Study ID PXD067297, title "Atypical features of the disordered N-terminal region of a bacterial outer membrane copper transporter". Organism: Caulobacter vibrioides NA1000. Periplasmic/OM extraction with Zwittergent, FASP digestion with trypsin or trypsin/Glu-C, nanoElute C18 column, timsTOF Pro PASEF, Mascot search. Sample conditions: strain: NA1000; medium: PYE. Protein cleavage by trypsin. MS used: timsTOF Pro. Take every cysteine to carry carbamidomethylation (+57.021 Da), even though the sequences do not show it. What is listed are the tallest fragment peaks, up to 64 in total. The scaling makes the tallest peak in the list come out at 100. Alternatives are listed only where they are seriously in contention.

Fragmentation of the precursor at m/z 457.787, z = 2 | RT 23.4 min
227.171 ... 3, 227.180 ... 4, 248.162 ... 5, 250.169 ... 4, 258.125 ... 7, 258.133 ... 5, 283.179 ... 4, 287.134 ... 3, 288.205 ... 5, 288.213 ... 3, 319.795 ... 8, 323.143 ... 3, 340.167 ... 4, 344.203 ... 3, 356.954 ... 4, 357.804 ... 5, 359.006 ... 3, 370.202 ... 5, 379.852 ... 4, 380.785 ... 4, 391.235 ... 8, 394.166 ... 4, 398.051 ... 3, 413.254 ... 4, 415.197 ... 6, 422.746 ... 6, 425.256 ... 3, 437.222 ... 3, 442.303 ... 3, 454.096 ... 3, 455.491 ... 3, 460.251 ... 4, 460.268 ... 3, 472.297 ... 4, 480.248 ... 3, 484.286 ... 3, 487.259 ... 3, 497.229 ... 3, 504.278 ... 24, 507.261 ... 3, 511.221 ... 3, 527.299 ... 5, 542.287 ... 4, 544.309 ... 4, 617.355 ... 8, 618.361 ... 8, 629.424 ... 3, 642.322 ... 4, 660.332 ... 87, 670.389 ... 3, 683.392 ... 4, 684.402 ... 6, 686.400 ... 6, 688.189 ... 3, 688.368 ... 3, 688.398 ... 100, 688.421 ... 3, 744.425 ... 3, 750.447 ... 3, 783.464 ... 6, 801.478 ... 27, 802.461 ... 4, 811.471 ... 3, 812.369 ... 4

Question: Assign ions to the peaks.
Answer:
y7: 688.40
y8: 801.48
y5: 504.28
y6: 617.36
y8-H2O: 783.46
y2: 248.16
y7-H2O: 670.39
y5-NH3: 487.26
b8-H2O: 750.45

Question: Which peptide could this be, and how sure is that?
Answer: ILAINAATK
Match probability: 99%

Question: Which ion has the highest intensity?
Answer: m/z 688.398 is assigned as y7, that is, the last 7 residues (AINAATK), charge 1+.

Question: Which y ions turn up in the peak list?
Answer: y2, y5, y6, y7 and y8.

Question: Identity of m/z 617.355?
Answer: Ion: y6. m/z: 617.355. Corresponds to the last 6 residues (INAATK), charge 1+.